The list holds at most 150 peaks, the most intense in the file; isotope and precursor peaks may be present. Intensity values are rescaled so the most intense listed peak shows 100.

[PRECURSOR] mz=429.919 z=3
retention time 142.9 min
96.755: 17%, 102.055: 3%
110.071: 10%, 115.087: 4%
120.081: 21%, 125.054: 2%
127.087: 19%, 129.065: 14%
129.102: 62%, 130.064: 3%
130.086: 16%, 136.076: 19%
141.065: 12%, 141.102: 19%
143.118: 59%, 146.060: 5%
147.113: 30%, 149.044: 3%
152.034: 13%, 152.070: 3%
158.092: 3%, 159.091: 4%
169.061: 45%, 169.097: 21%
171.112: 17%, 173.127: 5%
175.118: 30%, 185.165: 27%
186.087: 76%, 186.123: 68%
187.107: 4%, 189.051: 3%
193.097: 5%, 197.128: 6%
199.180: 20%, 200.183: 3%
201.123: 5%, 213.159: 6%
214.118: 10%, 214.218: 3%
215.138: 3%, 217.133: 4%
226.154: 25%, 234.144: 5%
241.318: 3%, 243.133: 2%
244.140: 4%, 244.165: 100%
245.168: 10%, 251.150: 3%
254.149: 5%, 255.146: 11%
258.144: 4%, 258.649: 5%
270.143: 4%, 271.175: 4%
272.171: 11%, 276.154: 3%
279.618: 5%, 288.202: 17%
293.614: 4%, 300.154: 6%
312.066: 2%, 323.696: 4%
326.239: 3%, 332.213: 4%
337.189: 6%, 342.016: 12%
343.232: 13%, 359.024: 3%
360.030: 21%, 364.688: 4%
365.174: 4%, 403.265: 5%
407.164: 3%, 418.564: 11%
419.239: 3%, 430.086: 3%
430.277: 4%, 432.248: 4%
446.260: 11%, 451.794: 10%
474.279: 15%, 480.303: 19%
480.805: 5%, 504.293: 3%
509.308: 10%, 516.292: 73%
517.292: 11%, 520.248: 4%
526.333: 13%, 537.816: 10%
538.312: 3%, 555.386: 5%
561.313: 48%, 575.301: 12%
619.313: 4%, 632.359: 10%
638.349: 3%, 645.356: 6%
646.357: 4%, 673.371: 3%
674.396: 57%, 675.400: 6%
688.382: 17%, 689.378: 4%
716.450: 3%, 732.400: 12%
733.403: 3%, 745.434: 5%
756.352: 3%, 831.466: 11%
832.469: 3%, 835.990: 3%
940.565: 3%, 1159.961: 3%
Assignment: NVDGPHLVIVPK - 99%
Mods: none; Chemical formula: C59H98N16O16; Calculated mass: 1286.7347 Da; Observed mass: 1286.735 Da
Peaks accounted for:
ion	m/z
y2+	244.17
a2+	186.12
y1-H2O+	129.10
y1+	147.11
y2-H2O+	226.15
y9++	480.30
y1-NH3+	130.09
y3+	343.23
y8++	451.79
y10++	537.82
H immonium	110.07
y2+ M+1	245.17
b2+	214.12
y7++	403.27
y5+	555.39
y9++ M+1	480.81
y10++ M+1	538.31
DGPH internal	407.16

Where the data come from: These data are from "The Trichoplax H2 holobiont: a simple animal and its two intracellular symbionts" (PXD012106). The sample analysed here came from Trichoplax sp. H2. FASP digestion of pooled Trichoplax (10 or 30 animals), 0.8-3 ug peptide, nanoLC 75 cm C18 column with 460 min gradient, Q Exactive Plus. Sample conditions: material: whole animals. Proteolytic enzyme: trypsin. Fragmentation used: HCD.